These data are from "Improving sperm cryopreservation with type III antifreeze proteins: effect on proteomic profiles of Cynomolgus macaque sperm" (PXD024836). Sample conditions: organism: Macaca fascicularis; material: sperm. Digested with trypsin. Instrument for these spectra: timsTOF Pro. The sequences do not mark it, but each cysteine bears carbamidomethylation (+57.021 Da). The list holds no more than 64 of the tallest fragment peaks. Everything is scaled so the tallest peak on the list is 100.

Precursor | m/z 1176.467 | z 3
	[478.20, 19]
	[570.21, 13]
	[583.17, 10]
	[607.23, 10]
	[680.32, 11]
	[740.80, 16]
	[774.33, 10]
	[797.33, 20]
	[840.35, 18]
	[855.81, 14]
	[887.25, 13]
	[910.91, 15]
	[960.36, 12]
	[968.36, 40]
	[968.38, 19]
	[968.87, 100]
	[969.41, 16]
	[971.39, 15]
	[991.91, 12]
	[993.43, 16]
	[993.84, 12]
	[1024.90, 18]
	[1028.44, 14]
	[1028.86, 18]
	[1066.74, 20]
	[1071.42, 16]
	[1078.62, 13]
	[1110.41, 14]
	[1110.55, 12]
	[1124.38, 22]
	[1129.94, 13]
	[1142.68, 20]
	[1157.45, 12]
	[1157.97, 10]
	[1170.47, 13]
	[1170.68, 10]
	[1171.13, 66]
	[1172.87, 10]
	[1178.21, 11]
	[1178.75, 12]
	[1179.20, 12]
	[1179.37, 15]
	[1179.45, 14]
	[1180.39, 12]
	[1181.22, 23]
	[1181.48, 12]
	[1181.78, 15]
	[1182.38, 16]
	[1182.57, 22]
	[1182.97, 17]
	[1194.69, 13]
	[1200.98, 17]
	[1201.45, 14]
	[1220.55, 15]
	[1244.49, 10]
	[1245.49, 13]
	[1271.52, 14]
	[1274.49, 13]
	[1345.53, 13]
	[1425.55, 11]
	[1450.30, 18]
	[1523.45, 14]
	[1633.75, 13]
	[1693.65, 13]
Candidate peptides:
  GFLCRPTQDECDLPEYCDGSSAECPADSYK [0.90]
Calculated mass: 3526.4058 Da | Share of listed intensity explained: 17% | Backbone bonds with an ion: 11 of 29 | Measured neutral mass: 3526.379 Da | Order taken from the database: G1-C4, R5-D12, P14-C17, P25-K30
Peak identities:
m/z 478.20: b4
m/z 680.32: y6
m/z 840.35: y7
m/z 968.38: y17++
m/z 969.41: y8
m/z 1024.90: y18++
m/z 1071.42: b17++
m/z 1157.45: b19++
m/z 1170.47: precursor-H2O+++
m/z 1200.98: b20++
m/z 1244.49: b21++
m/z 1271.52: y12